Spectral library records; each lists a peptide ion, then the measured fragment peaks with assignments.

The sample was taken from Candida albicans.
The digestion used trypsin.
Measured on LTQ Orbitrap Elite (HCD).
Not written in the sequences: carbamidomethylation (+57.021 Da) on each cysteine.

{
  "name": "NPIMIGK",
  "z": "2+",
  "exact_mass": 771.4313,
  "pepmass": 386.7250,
  "peak_list": [[101.072,85],[102.056,71],[103.055,48],[104.053,76,"M immonium"],[110.072,493],[115.087,60],[116.072,60],[120.082,1000],[125.072,51],[129.103,870,"y1-H2O"],[130.087,435,"y1-NH3"],[136.076,409],[141.103,76],[143.119,62],[147.113,694,"y1"],[156.077,130],[157.134,66],[158.093,73],[159.114,189],[166.062,107],[167.082,86],[169.098,61],[169.134,88],[171.114,85],[173.130,76],[175.120,455],[183.150,362],[184.109,96,"a2"],[185.093,47],[185.129,68],[185.166,231],[186.124,171,"y2-H2O"],[187.109,93,"y2-NH3"],[195.077,108,"b2-NH3"],[195.114,50],[197.129,65],[199.181,282],[201.125,49],[204.135,858,"y2"],[207.112,139],[211.145,178],[212.104,87,"b2"],[213.161,53],[215.140,95],[217.138,188],[221.129,76],[223.158,47],[226.156,53],[227.177,50],[235.121,105],[243.135,90],[244.166,146],[245.132,135],[248.161,115],[251.151,135],[258.146,67],[260.198,97],[266.151,71],[268.130,122],[271.178,54],[273.169,70],[276.173,123],[286.141,127],[286.169,77],[288.204,105],[291.135,332],[304.167,544],[308.161,97,"b3-NH3"],[317.220,569,"y3"],[319.198,70],[322.189,56],[324.169,78],[324.691,246],[329.703,193,"y6++"],[331.686,47],[334.695,125],[335.151,88],[342.185,95,"int. PIM"],[347.231,56],[348.692,53],[369.698,467],[371.235,50],[380.166,75],[432.285,57],[448.262,370,"y4"],[479.264,47],[484.327,266],[545.333,256],[550.302,89],[559.323,80],[561.339,247],[571.329,111],[589.355,70],[647.318,56],[656.381,62],[658.365,81],[661.393,78],[662.367,50],[664.345,178],[674.413,85]]
}
Confidence: 99%